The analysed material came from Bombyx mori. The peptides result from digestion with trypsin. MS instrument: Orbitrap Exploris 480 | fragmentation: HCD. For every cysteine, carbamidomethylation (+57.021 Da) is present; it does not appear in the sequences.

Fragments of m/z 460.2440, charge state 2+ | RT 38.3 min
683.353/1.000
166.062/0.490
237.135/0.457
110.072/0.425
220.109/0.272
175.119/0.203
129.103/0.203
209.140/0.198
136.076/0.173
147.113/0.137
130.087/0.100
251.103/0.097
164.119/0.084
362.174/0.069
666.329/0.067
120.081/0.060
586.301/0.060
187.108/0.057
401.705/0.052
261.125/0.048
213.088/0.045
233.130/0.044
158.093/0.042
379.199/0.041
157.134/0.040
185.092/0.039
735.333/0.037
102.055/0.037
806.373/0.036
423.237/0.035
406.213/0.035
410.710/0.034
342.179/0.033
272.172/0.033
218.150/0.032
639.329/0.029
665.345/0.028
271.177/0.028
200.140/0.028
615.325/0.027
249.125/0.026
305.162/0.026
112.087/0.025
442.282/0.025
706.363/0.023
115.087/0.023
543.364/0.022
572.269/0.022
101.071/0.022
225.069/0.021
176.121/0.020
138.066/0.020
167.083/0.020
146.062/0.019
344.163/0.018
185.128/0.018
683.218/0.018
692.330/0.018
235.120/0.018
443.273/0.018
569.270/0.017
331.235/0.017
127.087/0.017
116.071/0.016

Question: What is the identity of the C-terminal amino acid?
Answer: Arginine, symbol R.

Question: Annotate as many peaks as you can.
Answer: y1 175.119; y3 423.237; y4 586.301; y5 683.353; y5²⁺ 342.179; y6²⁺ 410.710; b2 237.135; y1-NH3 158.093; y2-NH3 305.162; y3-NH3 406.213; y4-NH3 569.270; y5-H2O 665.345; y5-NH3 666.329; y6-H2O²⁺ 401.705; a2 209.140; internal-PY-CO 233.130; internal-HP 235.120; internal-TF 249.125; internal-PY 261.125; internal-PYT-H2O 344.163; internal-PYT 362.174; imm H 110.072; imm R-NH3 112.087; imm F 120.081; imm Y 136.076; y1 M+1 176.121

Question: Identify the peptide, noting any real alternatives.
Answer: VHPYTFR
Estimated confidence: very strong

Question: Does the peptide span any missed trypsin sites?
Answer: Missed cleavages: none.

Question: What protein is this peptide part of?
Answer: glycerophosphodiester phosphodiesterase (101740291, A0A8R2DLA4), residues 326 to 332 (other genes whose proteins hold it: 1).